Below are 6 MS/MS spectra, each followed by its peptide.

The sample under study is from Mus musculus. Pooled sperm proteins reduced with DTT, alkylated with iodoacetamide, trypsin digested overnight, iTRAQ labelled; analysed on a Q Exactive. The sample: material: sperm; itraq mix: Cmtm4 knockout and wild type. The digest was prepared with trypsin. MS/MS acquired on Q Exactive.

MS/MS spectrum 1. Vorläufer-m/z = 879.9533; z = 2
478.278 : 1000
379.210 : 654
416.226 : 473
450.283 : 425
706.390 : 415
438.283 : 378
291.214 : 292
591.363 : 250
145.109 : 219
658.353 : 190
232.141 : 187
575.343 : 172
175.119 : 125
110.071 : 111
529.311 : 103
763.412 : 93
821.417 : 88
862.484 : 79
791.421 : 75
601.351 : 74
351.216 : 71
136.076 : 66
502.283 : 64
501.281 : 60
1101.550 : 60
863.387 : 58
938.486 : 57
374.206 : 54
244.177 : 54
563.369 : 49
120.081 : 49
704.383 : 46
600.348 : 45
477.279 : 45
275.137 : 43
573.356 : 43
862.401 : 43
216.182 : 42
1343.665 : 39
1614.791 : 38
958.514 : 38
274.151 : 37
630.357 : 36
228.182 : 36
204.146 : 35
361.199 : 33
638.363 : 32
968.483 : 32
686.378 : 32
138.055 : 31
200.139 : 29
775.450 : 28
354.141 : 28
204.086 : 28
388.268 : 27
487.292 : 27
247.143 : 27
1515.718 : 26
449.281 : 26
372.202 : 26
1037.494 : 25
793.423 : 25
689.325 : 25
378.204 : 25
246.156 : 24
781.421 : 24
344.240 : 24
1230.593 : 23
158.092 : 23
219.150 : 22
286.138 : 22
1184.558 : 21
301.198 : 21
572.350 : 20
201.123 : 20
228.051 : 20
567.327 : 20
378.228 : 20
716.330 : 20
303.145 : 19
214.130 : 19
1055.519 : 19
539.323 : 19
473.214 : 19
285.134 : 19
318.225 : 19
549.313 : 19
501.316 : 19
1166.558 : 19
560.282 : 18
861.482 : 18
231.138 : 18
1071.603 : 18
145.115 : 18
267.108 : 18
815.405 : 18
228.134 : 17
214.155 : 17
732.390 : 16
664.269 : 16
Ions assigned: y1 at 291.214, y2 at 438.283, y3 at 575.343, y4 at 704.383, y5 at 791.421, y6 at 938.486, y7 at 1101.550, y8 at 1230.593, y9 at 1343.665, y11 at 1515.718, b1 at 244.177, b2 at 301.198, b3 at 416.226, b4 at 529.311, b5 at 658.353, b6 at 821.417, b7 at 968.483, b8 at 1055.519, b9 at 1184.558, y4-H2O at 686.378, b8-H2O at 1037.494, b9-H2O at 1166.558, a1 at 216.182, a4 at 501.316, a5 at 630.357, a6 at 793.423, int(GDL) at 286.138, int(SEH) at 354.141, immonium H at 110.071, immonium F at 120.081, immonium Y at 136.076, tag ion at 145.109
Top candidate: (itraq4)-VGDLEYFSEHFK(itraq4)
Assignment confidence: 99%
Other contenders: none in contention
Formula: C77[13C]6H119N17[15N]2O23
Monoisotopic mass: 1757.8868 Da
Matched intensity: 36%
Backbone bonds with an ion: 11 of 11
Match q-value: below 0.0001

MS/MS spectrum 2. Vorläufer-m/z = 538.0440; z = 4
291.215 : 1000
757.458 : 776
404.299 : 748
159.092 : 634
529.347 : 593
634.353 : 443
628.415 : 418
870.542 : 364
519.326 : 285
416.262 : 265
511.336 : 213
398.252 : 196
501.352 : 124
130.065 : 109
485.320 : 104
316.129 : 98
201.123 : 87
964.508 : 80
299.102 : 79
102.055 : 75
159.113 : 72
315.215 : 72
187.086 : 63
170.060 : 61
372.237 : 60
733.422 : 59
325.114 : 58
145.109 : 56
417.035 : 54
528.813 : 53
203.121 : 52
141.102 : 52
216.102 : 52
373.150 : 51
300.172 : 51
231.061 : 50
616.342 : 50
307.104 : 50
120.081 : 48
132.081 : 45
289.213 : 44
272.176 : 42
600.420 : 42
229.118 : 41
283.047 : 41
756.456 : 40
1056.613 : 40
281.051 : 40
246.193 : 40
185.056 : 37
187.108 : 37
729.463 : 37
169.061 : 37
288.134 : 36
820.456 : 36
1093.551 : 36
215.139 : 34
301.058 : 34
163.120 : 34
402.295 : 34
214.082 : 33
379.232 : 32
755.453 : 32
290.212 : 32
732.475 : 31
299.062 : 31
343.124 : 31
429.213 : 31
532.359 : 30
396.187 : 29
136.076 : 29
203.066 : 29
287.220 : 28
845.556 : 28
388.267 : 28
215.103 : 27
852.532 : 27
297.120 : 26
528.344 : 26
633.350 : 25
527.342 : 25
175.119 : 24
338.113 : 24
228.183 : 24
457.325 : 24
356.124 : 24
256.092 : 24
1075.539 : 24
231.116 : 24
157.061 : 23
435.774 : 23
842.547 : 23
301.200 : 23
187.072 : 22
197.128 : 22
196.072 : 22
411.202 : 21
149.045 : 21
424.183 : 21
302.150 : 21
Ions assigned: y1 at 291.215, y2 at 404.299, y3 at 519.326, y4 at 634.353, y5 at 733.422, y6 at 820.456, y8 at 964.508, y9 at 1093.551, b2 at 315.215, b3 at 416.262, b4 at 529.347, b5 at 628.415, b6 at 757.458, b7 at 870.542, b8 at 1056.613, y4-H2O at 616.342, y9-H2O at 1075.539, b3-H2O at 398.252, b4-H2O at 511.336, b7-H2O at 852.532, a2 at 287.220, a3 at 388.267, a4 at 501.352, a5 at 600.420, a6 at 729.463, a7 at 842.547, int(SV-CO) at 159.113, int(EG-H2O) at 169.061, int(EG) at 187.072, int(SV) at 187.108, int(LT-H2O) at 197.128, int(VE-CO) at 201.123, int(DD-CO) at 203.066, int(VD) at 215.103, int(LT) at 215.139, int(VE) at 229.118, int(DD) at 231.061, int(LW-CO) at 272.176, int(WE-CO) at 288.134, int(LW) at 300.172, int(WE) at 316.129, int(WEG) at 373.150, int(ELW-H2O) at 411.202, int(ELW) at 429.213, immonium E at 102.055, immonium W at 159.092, tag ion at 145.109
Top candidate: (itraq4)-GLTLVELWEGSSVDDIK(itraq4)
Assignment confidence: 99%
Other contenders: none in contention
Formula: C91[13C]6H157N21[15N]2O31
Monoisotopic mass: 2148.1558 Da
Matched intensity: 79%
Backbone bonds with an ion: 14 of 16
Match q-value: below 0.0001

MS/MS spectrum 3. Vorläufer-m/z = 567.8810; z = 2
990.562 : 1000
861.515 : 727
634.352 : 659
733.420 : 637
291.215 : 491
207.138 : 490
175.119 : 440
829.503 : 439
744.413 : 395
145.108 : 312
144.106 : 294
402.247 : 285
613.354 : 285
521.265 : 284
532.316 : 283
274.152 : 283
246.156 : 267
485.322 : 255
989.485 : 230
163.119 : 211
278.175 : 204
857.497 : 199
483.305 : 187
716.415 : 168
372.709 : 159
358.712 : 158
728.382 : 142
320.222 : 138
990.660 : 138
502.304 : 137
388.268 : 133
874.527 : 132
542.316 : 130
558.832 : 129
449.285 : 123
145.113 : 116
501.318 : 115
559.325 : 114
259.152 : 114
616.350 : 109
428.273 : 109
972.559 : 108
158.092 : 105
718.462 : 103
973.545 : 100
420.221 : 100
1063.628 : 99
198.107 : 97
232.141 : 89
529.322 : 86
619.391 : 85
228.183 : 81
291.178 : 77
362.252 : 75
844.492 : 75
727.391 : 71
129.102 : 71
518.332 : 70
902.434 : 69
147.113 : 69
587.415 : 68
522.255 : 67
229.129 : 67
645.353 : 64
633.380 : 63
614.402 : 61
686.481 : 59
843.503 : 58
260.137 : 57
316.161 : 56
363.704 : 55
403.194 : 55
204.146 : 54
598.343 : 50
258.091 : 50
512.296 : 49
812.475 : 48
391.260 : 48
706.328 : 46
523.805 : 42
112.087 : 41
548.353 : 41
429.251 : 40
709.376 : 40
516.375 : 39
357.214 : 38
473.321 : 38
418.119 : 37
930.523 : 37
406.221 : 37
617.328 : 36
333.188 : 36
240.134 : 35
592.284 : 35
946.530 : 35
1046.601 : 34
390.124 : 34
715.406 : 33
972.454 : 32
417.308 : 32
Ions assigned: y1 at 291.215, y2 at 362.252, y3 at 449.285, y4 at 548.353, y5 at 619.391, y6 at 718.462, b1 at 417.308, b2 at 516.375, b3 at 587.415, b4 at 686.481, tag ion at 145.108
Top candidate: (itraq4)-K(itraq4)VAVSAK(itraq4)
Assignment confidence: 90%
Other contenders: none in contention
Formula: C43[13C]9H95N12[15N]3O12
Monoisotopic mass: 1133.7498 Da
Matched intensity: 10%
Backbone bonds with an ion: 6 of 6
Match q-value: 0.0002

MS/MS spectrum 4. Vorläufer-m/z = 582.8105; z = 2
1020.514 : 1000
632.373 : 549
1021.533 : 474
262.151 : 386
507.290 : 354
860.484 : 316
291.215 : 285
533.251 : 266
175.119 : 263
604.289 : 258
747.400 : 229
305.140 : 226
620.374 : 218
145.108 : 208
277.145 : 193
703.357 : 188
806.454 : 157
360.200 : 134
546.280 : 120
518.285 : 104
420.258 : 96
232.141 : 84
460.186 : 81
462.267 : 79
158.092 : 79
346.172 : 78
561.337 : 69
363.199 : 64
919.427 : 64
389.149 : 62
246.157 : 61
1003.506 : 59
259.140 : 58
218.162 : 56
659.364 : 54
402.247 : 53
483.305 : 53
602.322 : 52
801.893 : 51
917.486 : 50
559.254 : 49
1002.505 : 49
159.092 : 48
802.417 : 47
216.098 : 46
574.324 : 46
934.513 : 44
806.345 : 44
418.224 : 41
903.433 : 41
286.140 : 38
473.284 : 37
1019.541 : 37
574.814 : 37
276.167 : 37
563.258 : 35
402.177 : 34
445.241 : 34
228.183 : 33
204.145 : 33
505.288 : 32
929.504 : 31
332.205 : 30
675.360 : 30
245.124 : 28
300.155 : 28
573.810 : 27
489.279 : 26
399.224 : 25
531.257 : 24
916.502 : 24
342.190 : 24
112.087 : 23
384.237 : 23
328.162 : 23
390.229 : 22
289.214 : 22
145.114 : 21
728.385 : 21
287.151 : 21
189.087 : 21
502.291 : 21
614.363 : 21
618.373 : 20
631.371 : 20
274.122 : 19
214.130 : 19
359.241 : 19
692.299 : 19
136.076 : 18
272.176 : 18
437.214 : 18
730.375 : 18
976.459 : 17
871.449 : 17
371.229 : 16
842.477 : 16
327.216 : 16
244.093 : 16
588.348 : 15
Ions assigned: y1 at 175.119, y2 at 276.167, y3 at 363.199, y4 at 462.267, y5 at 561.337, y6 at 632.373, y7 at 747.400, y8 at 860.484, b1 at 305.140, b2 at 418.224, b3 at 533.251, b4 at 604.289, b5 at 703.357, y1-NH3 at 158.092, y2-NH3 at 259.140, y3-NH3 at 346.172, y4-NH3 at 445.241, y6-H2O at 614.363, y7-NH3 at 730.375, y8-H2O at 842.477, b7-H2O at 871.449, a1 at 277.145, a2 at 390.229, a5 at 675.360, p-H2O++ at 573.810, int(DAV) at 286.140, int(LDA) at 300.155, int(LDAV) at 399.224, immonium R-NH3 at 112.087, tag ion at 145.108
Top candidate: (itraq4)-C(cam)LDAVVSTR
Assignment confidence: 99%
Other contenders: none in contention
Formula: C45[13C]3H85N14[15N]O16S
Monoisotopic mass: 1163.6090 Da
Matched intensity: 39%
Backbone bonds with an ion: 8 of 8
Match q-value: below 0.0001

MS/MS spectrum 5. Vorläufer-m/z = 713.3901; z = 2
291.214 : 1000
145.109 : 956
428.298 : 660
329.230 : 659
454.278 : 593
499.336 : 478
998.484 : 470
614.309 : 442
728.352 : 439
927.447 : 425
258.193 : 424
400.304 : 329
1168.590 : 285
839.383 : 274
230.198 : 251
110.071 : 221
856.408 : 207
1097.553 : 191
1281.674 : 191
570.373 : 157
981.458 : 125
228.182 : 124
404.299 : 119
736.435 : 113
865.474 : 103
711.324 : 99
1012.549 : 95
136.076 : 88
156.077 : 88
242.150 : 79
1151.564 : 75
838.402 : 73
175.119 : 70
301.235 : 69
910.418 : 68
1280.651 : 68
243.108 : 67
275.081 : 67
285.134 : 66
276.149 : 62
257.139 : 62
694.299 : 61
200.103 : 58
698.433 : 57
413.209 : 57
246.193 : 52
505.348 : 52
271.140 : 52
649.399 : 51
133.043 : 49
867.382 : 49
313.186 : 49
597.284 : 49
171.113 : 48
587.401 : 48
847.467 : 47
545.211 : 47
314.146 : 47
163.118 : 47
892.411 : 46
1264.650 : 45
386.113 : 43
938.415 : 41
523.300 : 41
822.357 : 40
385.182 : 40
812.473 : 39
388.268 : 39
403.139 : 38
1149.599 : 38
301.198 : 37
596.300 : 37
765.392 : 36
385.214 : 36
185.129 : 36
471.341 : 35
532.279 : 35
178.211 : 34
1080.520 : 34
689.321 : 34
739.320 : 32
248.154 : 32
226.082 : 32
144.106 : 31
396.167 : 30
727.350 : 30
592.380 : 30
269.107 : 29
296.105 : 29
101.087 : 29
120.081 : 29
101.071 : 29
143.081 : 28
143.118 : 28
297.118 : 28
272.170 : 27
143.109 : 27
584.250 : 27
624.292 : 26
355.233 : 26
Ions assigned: y1 at 291.214, y2 at 454.278, y3 at 614.309, y4 at 728.352, y5 at 856.408, y6 at 927.447, y7 at 998.484, y8 at 1097.553, y9 at 1168.590, b1 at 258.193, b2 at 329.230, b3 at 428.298, b4 at 499.336, b5 at 570.373, b6 at 698.433, b7 at 812.473, y3-H2O at 596.300, y3-NH3 at 597.284, y4-NH3 at 711.324, y5-NH3 at 839.383, y6-NH3 at 910.418, y7-NH3 at 981.458, y8-NH3 at 1080.520, y9-NH3 at 1151.564, a1 at 230.198, a2 at 301.235, a3 at 400.304, a4 at 471.341, int(AA) at 143.081, int(AV-CO) at 143.118, int(AV) at 171.113, int(AQ) at 200.103, int(AVA) at 242.150, int(QN) at 243.108, int(AAQ) at 271.140, int(NC(cam)) at 275.081, int(AVAA) at 313.186, int(AQN) at 314.146, int(AAQN) at 385.182, int(QNC(cam)) at 403.139, immonium Q at 101.071, immonium C(cam) at 133.043, immonium Y at 136.076, tag ion at 145.109
Top candidate: (itraq4)-IAVAAQNC(cam)YK(itraq4)
Assignment confidence: 99%
Other contenders: none in contention
Formula: C57[13C]6H104N16[15N]2O17S
Monoisotopic mass: 1424.7690 Da
Matched intensity: 76%
Backbone bonds with an ion: 9 of 9
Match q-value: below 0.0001

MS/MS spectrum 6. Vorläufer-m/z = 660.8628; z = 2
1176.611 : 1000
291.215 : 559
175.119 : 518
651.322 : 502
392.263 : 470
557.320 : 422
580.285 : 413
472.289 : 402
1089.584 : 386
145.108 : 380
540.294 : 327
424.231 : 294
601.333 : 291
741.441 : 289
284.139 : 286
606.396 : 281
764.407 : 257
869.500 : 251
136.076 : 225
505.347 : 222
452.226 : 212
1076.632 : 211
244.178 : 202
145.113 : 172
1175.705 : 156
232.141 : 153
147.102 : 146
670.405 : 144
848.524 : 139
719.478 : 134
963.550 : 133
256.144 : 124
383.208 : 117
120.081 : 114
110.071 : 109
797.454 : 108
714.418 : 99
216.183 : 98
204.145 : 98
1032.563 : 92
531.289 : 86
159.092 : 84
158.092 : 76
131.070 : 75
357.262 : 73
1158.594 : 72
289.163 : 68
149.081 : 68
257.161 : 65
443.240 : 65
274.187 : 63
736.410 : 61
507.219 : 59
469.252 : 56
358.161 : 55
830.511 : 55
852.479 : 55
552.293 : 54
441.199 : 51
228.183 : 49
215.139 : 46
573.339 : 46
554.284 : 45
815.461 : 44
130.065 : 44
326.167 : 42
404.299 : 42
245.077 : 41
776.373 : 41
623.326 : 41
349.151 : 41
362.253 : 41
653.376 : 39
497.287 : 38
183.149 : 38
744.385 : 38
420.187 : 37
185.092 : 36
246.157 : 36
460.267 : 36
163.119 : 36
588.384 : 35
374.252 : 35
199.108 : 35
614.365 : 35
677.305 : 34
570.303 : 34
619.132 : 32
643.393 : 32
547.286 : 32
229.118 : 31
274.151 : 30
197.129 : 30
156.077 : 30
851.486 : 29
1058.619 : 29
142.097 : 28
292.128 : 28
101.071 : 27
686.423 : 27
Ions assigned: y1 at 175.119, y2 at 274.187, y3 at 460.267, y4 at 557.320, y5 at 670.405, y6 at 741.441, y7 at 869.500, y8 at 1032.563, y9 at 1089.584, b1 at 232.141, b2 at 289.163, b3 at 452.226, b4 at 580.285, b5 at 651.322, b6 at 764.407, y1-NH3 at 158.092, y2-NH3 at 257.161, y3-NH3 at 443.240, y4-NH3 at 540.294, y5-NH3 at 653.376, y7-NH3 at 852.479, a1 at 204.145, a3 at 424.231, a4 at 552.293, a5 at 623.326, a6 at 736.410, int(GYQ) at 349.151, int(PWV) at 383.208, int(GYQA) at 420.187, immonium Q at 101.071, immonium Y at 136.076, immonium W at 159.092, tag ion at 145.108
Top candidate: (itraq4)-SGYQALPWVR
Assignment confidence: 99%
Other contenders: none in contention
Formula: C59[13C]3H93N16[15N]O15
Monoisotopic mass: 1319.7108 Da
Matched intensity: 44%
Backbone bonds with an ion: 9 of 9
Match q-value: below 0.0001